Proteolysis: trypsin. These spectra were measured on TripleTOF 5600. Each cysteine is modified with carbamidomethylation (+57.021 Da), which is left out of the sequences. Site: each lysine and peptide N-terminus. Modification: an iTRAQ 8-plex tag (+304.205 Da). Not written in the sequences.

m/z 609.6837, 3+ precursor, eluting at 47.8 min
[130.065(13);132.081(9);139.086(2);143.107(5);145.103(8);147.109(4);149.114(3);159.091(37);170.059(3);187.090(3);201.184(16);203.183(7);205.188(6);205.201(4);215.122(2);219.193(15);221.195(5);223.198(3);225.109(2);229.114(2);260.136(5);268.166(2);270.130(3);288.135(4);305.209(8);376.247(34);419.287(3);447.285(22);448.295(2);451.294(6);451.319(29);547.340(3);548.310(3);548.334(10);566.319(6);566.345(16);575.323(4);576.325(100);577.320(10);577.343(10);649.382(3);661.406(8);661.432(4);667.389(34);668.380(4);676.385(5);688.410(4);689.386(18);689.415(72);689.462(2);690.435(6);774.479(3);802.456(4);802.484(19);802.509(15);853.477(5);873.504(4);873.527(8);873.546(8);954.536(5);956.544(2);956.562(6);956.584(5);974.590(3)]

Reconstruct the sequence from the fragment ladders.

Precursor neutral mass is 1826.029 Da (m/z 609.6837, charge state 3+).

y ladder as read from the C-terminus, with water plus a proton (19.018) as the base:
y1 451.319: +432.301 = K(+304.21)
y2 566.345: +115.026 = D
y3 667.389: +101.044 = T
y4 853.477: +186.088 = W
y5 954.536: +101.059 = T
The last y ion falls 872.50 short of MH+, which corresponds to an unresolved gap

b series, reading in from the N-terminus, initial value a proton (1.007):
b1 376.247: +375.240 = A with the terminal +304.21
b2 447.285: +71.038 = A
b3 576.325: +129.040 = E
b4 689.415: +113.090 = L/I
b5 802.509: +113.094 = L/I
b6 873.527: +71.018 = A
b7 974.590: +101.063 = T

The peptide that matches is AAELLATWTDK, with a calculated mass of 1826.040 Da. The ladders do not distinguish L from I.

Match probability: 99%
Ions assigned: y1 451.319; y2 566.345; y3 667.389; y4 853.477; y5 954.536; b1 376.247; b2 447.285; b3 576.325; b4 689.415; b5 802.509; b6 873.527; b7 974.590; y3-H2O 649.382; b7-H2O 956.562; a2 419.287; a3 548.334; int TW 288.135; immonium W 159.091